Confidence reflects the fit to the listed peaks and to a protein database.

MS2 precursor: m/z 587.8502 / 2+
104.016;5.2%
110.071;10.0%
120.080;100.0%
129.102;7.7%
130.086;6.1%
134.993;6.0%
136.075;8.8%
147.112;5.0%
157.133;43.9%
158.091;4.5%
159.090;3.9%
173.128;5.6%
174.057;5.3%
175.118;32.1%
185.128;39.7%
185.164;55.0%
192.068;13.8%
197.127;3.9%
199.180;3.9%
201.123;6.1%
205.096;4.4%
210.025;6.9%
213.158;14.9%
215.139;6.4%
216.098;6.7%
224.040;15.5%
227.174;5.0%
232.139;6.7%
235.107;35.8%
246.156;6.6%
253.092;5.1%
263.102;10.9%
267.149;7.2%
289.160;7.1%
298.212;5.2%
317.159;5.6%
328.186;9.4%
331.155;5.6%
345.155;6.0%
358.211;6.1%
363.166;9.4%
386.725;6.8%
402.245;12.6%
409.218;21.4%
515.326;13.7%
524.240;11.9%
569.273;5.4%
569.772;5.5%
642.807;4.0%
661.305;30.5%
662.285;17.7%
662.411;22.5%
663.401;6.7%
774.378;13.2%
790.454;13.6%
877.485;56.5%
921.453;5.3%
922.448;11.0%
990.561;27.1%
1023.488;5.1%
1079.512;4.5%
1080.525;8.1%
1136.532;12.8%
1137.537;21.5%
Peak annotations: 175.118 -> y1 +R | 289.160 -> y2 +N | 402.245 -> y3 +L | 515.326 -> y4 +L | 790.454 -> y6 +QF | 877.485 -> y7 +S | 990.561 -> y8 +L | 185.128 -> b2 +AL | 298.212 -> b3 +L | 158.091 -> y1-NH3 | 157.133 -> a2 | 173.128 -> int. LS-CO | 199.180 -> int. LL-CO | 201.123 -> int. LS | 216.098 -> int. SQ | 227.174 -> int. LL | 345.155 -> int. SQF-H2O | 363.166 -> int. SQF | 120.080 -> F immonium
First choice: ALLSQFLLNR - 99%
Calculated mass: 1173.6870 Da
Precursor mass error: -1.0 ppm
Intensity explained: 45%
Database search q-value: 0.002
Precursor neutral mass: 1173.686 Da

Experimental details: Protease: trypsin. Spectra from Q Exactive HF.